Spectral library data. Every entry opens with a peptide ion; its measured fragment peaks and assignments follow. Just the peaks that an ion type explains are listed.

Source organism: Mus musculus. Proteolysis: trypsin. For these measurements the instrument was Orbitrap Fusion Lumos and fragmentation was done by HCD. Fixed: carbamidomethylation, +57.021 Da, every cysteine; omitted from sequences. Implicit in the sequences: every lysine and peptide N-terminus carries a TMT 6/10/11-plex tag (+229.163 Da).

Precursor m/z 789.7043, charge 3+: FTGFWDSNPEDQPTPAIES
682.377 / 9999 b4
983.483 / 7387 b6
1185.558 / 7216 b8+i
1184.558 / 5600 b8
217.082 / 4892 y2-H2O
169.097 / 4155 internal PA
535.308 / 3811 b3
159.092 / 3313 imm W
230.170 / 3235 whole tag
470.188 / 3095 internal PEDQ
654.382 / 3000 a4
342.130 / 2741 internal PED
868.456 / 2649 b5
1070.516 / 2492 b7
227.102 / 2367 internal PE
199.108 / 1990 internal PT
282.181 / 1778 internal PAI
1167.542 / 1750 b8-NH3
120.081 / 1722 imm F
478.286 / 1671 b2
141.102 / 1582 internal PA-CO
377.239 / 1532 b1
243.134 / 1484 internal IE
1052.504 / 1450 b7-H2O
411.224 / 1435 internal PAIE
171.113 / 1302 internal PT-CO
516.267 / 1274 y5
1157.566 / 1210 a8+i
840.461 / 1065 a5
1166.547 / 1045 b8-H2O
367.198 / 1023 internal PTPA
302.114 / 1003 internal WD
1156.564 / 987 a8
215.139 / 962 internal IE-CO
1525.683 / 914 b11
244.093 / 839 internal DQ
235.092 / 690 y2
181.097 / 676 internal PT-H2O
324.119 / 551 internal PED-H2O
341.145 / 546 internal NPE
349.244 / 544 a1
270.145 / 482 internal TPA
Posterior probability: 99%